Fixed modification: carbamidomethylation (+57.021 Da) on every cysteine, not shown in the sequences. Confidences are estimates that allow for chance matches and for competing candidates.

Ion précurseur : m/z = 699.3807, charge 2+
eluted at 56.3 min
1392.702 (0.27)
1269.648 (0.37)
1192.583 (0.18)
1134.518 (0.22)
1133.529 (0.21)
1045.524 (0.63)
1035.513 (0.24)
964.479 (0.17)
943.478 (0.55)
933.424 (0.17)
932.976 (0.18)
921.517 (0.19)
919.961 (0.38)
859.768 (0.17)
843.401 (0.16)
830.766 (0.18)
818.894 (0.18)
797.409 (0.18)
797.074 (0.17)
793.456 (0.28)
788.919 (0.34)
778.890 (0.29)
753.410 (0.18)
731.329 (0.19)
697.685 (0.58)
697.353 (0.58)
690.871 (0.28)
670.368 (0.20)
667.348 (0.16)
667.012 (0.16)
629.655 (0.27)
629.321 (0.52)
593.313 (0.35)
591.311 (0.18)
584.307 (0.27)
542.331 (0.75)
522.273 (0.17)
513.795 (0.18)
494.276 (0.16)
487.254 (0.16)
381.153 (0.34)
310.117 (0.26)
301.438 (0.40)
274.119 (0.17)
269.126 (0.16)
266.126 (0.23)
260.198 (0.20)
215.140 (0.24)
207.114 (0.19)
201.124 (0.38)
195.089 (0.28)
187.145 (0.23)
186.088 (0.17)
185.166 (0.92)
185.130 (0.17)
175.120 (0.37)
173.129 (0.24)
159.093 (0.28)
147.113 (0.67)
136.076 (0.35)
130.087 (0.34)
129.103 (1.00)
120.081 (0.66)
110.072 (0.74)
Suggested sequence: KGGSFQTVSALFR
Estimated probability: 90%
Elemental formula: C63H100N18O18
Calculated monoisotopic mass: 1396.7463 Da
Bond coverage: 4 of 12
Observed mass: 1396.747 Da
Order not shown by the fragments: G2-F5, T7-F12
Identified fragments: 120.081 = F immonium, 1269.648 = y12+, 175.120 = y1+, 690.871 = parent-NH3++, 793.456 = y7+, 921.517 = y8+

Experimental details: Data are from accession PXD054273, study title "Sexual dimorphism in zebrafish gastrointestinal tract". The sample was sourced from Danio rerio. Digest: trypsin. Acquired on Q Exactive HF with HCD.